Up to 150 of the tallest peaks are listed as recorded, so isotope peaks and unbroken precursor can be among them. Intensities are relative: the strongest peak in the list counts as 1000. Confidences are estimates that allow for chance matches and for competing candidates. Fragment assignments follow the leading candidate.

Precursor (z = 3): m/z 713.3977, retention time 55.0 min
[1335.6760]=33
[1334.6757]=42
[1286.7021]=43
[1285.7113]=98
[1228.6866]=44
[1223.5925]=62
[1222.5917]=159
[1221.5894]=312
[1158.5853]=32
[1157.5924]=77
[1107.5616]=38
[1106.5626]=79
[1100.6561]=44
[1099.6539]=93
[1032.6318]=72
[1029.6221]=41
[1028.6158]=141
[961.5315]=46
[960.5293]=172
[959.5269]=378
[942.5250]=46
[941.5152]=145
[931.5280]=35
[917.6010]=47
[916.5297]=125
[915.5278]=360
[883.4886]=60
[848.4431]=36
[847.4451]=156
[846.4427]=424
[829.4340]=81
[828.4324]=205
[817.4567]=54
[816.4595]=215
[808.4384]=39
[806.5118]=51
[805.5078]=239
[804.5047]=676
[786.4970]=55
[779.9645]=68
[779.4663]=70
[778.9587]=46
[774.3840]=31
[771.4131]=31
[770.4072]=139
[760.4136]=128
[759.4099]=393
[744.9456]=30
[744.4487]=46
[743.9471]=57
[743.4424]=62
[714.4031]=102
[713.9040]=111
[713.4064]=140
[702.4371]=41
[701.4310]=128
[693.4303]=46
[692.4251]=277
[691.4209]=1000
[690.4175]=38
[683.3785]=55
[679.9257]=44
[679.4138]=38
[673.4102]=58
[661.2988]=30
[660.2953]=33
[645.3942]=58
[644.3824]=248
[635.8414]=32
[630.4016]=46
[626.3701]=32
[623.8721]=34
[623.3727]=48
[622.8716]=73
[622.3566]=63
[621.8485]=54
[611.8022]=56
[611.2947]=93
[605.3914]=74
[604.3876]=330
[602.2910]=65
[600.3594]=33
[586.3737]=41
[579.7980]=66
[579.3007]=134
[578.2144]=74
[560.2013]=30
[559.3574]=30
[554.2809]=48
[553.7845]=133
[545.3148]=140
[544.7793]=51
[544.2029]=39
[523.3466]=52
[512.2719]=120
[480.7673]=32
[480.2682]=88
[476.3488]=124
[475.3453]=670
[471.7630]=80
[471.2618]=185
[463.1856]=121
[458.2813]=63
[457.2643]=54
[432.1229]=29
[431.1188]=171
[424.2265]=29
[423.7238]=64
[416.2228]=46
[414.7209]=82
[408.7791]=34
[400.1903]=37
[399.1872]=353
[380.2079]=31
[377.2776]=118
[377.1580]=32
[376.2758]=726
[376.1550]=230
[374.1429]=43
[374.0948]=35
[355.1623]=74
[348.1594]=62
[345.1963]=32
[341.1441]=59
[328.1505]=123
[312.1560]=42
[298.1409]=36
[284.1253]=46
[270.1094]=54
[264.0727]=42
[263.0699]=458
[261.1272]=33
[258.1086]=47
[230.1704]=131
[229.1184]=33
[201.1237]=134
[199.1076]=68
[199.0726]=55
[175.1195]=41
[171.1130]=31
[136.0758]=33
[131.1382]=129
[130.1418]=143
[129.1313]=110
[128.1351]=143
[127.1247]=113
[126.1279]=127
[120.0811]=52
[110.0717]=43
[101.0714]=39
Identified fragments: 376.2758 y1, 475.3453 y2, 604.3876 y3, 691.4209 y4, 804.5047 y5, 345.1963 b1, 458.2813 b2, 545.3148 b3, 644.3824 b4, 759.4099 b5, 846.4427 b6, 959.5269 b7, 1106.5626 b8, 1221.5894 b9, 1334.6757 b10, 586.3737 y3-H2O, 673.4102 y4-H2O, 786.4970 y5-H2O, 626.3701 b4-H2O, 828.4324 b6-H2O, 941.5152 b7-H2O, 1157.5924 b9-CH4SO, 931.5280 a7, 201.1237 int(LS), 229.1184 int(DI), 261.1272 int(LM(ox)), 263.0699 int(M(ox)D), 348.1594 int(SLM(ox)), 376.1550 int(LM(ox)D), 463.1856 int(DSLM(ox)), 230.1704 whole tag, 126.1279 reporter, 127.1247 reporter, 128.1351 reporter, 129.1313 reporter, 130.1418 reporter, 131.1382 reporter, 264.0727 int(M(ox)D) isotope, 377.1580 int(LM(ox)D) isotope, 377.2776 y1 isotope, 476.3488 y2 isotope, 605.3914 y3 isotope, 692.4251 y4 isotope, 693.4303 y4 2nd isotope, 760.4136 b5 isotope, 805.5078 y5 isotope, 806.5118 y5 2nd isotope, 829.4340 b6-H2O isotope, 847.4451 b6 isotope, 848.4431 b6 2nd isotope, 942.5250 b7-H2O isotope, 960.5293 b7 isotope, 961.5315 b7 2nd isotope, 1107.5616 b8 isotope, 1222.5917 b9 isotope, 1223.5925 b9 2nd isotope, 1335.6760 b10 isotope
First choice: (tmt)-DLSVDSLM(ox)DILSEVK(tmt), confident
Modifications: a TMT 6/10/11-plex tag on the N-terminus, oxidation on M8 and a TMT 6/10/11-plex tag on K15; Chemical formula: C87[13C]8H162N18[15N]2O32S; Monoisotopic mass: 2137.1594 Da; Error: +5.6 ppm; Intensity explained: 61%; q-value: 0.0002; Measured neutral mass: 2137.171 Da; Stretches of unproven order: none

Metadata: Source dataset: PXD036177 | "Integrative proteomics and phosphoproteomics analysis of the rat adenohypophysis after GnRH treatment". Taxon: Rattus norvegicus. Conditions of this sample: material: adenohypophysis; multiplexed conditions: negative control and GnRH (gonadorelin) treated. Digested with trypsin. Which instrument and fragmentation? Q Exactive HF and HCD.